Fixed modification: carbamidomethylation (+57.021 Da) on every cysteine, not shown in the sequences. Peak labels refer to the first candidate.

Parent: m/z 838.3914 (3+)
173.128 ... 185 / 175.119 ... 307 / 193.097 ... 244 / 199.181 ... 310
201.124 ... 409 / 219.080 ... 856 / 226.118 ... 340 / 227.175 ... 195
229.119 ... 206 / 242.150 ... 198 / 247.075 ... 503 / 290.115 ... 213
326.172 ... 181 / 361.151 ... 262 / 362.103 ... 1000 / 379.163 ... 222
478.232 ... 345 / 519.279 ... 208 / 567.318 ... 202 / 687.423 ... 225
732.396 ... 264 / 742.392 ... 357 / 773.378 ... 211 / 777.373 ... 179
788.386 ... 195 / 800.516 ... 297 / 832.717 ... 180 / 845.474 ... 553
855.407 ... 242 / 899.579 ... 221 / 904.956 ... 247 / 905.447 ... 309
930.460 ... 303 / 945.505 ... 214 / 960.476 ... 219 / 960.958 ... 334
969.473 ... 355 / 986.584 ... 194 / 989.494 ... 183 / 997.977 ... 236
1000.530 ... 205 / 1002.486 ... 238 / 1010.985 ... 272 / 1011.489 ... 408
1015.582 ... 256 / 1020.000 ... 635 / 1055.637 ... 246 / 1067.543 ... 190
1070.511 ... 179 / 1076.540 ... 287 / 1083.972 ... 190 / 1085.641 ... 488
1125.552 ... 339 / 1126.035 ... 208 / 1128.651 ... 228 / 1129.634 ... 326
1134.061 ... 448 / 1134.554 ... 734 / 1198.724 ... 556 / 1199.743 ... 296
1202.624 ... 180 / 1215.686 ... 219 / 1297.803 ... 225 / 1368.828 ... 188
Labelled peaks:
ion	m/z
y15++	855.407
y16++ +V	904.956
y17++ +E	969.473
y18++ +T	1020.000
y19++ +L	1076.540
y20++ +D	1134.061
b2 +DM	247.075
b3 +D	362.103
b19++	1083.972
y17-H2O++	960.476
y17-NH3++	960.958
y18-H2O++	1010.985
y18-NH3++	1011.489
y19-H2O++	1067.543
y20-NH3++	1125.552
a2	219.080
parent-NH3+++	832.717
y20++ isotope	1134.554
Potential peptides: {"DMDLTEVITGTLWNLSSHDSIK, carrying a calcium ion in place of two protons (+37.947 Da) at an undetermined site": "toss-up, 40%"}
Neutral mass: 2512.152 Da

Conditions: Source organism: Homo sapiens. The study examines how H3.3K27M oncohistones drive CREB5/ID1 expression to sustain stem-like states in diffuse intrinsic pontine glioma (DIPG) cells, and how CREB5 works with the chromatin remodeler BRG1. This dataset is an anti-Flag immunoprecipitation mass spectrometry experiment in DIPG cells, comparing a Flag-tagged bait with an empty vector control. Sample details: material: cells; extract: anti-Flag immunoprecipitation. The protease used was trypsin. Fragmentation: HCD; instrument: Q Exactive HF.